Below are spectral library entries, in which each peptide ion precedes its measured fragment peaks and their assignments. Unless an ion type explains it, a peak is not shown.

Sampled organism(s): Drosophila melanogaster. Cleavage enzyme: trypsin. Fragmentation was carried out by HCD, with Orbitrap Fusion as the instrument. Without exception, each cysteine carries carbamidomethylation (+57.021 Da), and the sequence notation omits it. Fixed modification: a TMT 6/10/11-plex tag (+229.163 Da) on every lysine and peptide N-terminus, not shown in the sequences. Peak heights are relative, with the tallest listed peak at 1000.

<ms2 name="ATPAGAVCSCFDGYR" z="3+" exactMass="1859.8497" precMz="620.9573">
<Mz>112.087 120.081 133.043 136.075 158.092 175.119 220.074 226.118 230.170 248.069 273.211 301.207 320.123 374.259 378.177 395.203 402.254 408.100 423.133 510.229 542.348 570.344 599.370 627.365 657.297 670.408 698.402 769.473 797.470 817.328 904.360 1064.391</Mz>
<int>70 120 419 157 118 698 79 67 216 123 47 191 41 97 54 614 545 64 44 92 73 181 60 1000 157 380 767 48 91 127 246 272</int>
<label>"Imm-R-NH3" "Imm-F" "Imm-C(cam)" "Imm-Y" "y(1)-NH3" "y(1)" "int. CS-CO" "int. PAG" "whole tag" "int. CS" "a(1)" "b(1)" "int. FDG" "a(2)" "y(3)-NH3" "y(3)" "b(2)" "int. CSC" "int. CFD" "y(4)" "a(4)" "b(4)" "a(5)" "b(5)" "y(5)" "a(6)" "b(6)" "a(7)" "b(7)" "y(6)" "y(7)" "y(8)"</label>
</ms2>
How sure: 0.99

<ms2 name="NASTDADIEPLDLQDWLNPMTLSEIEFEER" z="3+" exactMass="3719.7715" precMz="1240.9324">
<Mz>120.081 159.091 175.119 183.149 201.123 211.144 229.118 230.170 241.081 244.093 259.092 302.115 304.161 312.138 326.171 330.148 344.213 357.176 415.250 430.172 439.253 502.282 567.312 580.272 682.341 709.313 718.356 789.393 822.398 904.419 1017.502 1038.475 1118.548 1128.529 1146.547 1151.556 1252.603 1480.695 1594.741 1707.824</Mz>
<int>79 202 290 76 87 90 98 153 62 115 61 89 134 93 478 90 92 84 65 63 88 70 75 146 159 107 446 112 133 877 240 279 76 73 1000 97 135 393 230 99</int>
<label>"Imm-F" "Imm-W" "y(1)" "int. PL-CO" "int. LS" "int. PL" "int. DI" "whole tag" "int. EE-H2O" "int. QD" "int. EE" "int. DW" "y(2)" "int. PMT-H2O" "int. PLD" "int. PMT" "b(1)" "int. DLQ" "b(2)" "int. QDW" "int. PLDL" "b(3)" "int. PLDLQ" "y(4)" "int. PLDLQD" "y(5)" "b(5)" "b(6)" "y(6)" "b(7)" "b(8)" "y(8)" "a(9)" "b(9)-H2O" "b(9)" "y(9)" "y(10)" "y(12)" "y(13)" "y(14)"</label>
</ms2>
How sure: 0.99

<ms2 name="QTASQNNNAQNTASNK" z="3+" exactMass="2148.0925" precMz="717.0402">
<Mz>216.097 230.170 358.227 376.276 459.276 490.318 530.313 577.349 617.345 648.386 745.401 749.435 859.447 863.479</Mz>
<int>202 610 307 366 242 414 591 1000 362 415 525 268 223 227</int>
<label>"int. SQ" "whole tag" "b(1)" "y(1)" "b(2)" "y(2)" "b(3)" "y(3)" "b(4)" "y(4)" "b(5)" "y(5)" "b(6)" "y(6)"</label>
</ms2>
How sure: 0.99

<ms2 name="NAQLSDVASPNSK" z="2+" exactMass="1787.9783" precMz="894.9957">
<Mz>230.169 316.217 344.212 376.276 387.255 415.250 445.299 463.307 515.313 543.308 628.398 656.394 674.403 743.425 761.435 832.473 858.450 886.483 929.530 931.540 957.522 1028.555 1046.565 1097.578 1115.589 1133.601 1246.678 1445.771</Mz>
<int>1000 96 407 223 161 306 67 232 120 714 89 250 816 196 429 344 960 235 87 260 324 415 138 147 285 182 150 83</int>
<label>"whole tag" "a(1)" "b(1)" "y(1)" "a(2)" "b(2)" "y(2)-H2O" "y(2)" "a(3)" "b(3)" "a(4)" "b(4)" "y(4)" "b(5)" "y(5)" "y(6)" "b(6)" "precursor-NH3²⁺" "a(7)" "y(7)" "b(7)" "b(8)" "y(8)" "b(9)-H2O" "b(9)" "y(9)" "y(10)" "y(12)"</label>
</ms2>
How sure: 0.99

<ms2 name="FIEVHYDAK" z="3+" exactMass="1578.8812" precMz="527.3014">
<Mz>110.071 120.081 136.075 209.139 230.170 237.134 273.134 279.097 301.129 349.243 376.275 377.238 416.156 428.249 431.734 447.312 462.327 490.322 544.328 562.338 567.295 591.370 619.364 690.437 707.394 718.433 725.402 855.493 862.460</Mz>
<int>1000 31 108 14 277 25 37 10 25 37 121 144 12 33 33 250 31 140 10 199 34 96 663 79 10 268 249 12 26</int>
<label>"Imm-H" "Imm-F" "Imm-Y" "int. VH-CO" "whole tag" "int. VH" "int. HY-CO" "int. YD" "int. HY" "a(1)" "y(1)" "b(1)" "int. HYD" "b(5)²⁺" "y(5)²⁺" "y(2)" "a(2)" "b(2)" "y(3)-H2O" "y(3)" "b(7)²⁺" "a(3)" "b(3)" "a(4)" "y(4)-H2O" "b(4)" "y(4)" "b(5)" "y(5)"</label>
</ms2>
How sure: 0.99